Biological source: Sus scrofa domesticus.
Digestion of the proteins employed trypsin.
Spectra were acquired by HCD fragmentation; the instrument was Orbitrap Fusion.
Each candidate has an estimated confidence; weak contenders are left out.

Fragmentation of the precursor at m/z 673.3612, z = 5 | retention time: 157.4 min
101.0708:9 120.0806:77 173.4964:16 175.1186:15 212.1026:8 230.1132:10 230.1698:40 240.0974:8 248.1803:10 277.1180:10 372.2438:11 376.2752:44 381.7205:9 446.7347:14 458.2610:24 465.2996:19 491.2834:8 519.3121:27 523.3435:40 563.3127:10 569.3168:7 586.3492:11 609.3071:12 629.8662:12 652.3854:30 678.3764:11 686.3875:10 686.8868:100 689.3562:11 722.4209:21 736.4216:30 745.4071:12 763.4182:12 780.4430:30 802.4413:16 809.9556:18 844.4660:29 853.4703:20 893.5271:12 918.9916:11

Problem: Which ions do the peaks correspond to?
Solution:
y1	376.2752
y2	523.3435
y3	652.3854
y4	780.4430
y5	893.5271
b4^2+	465.2996
b7^2+	586.3492
b8^2+	629.8662
b9^2+	686.8868
b9^3+	458.2610
b10^2+	736.4216
b10^3+	491.2834
b11^2+	809.9556
b12^2+	853.4703
b12^3+	569.3168
b13^2+	918.9916
y4-17	763.4182
y4-18^2+	381.7205
b9-17^2+	678.3764
b12-18^2+	844.4660
internal QT-18	212.1026
internal QT	230.1132
internal FE	277.1180
imm. Q	101.0708
imm. F	120.0806
intact tag	230.1698

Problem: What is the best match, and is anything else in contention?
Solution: [TMT6plex]-K[TMT6plex]RADGANSNVFSMFEQTQIQEFK[TMT6plex]
Chance of being right: 0.99

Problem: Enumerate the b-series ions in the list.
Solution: b4, b7, b8, b9, b10, b11, b12 and b13.

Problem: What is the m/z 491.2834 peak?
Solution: The ion b10^3+ gives the peak at m/z 491.2834; it corresponds to the first 10 residues (KRADGANSNV), charge 3+.

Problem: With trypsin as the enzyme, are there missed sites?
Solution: missed=2; after K1 and R2.

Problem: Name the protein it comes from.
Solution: MYL2 (MYL2, Q8MHY0), residues 8 to 30.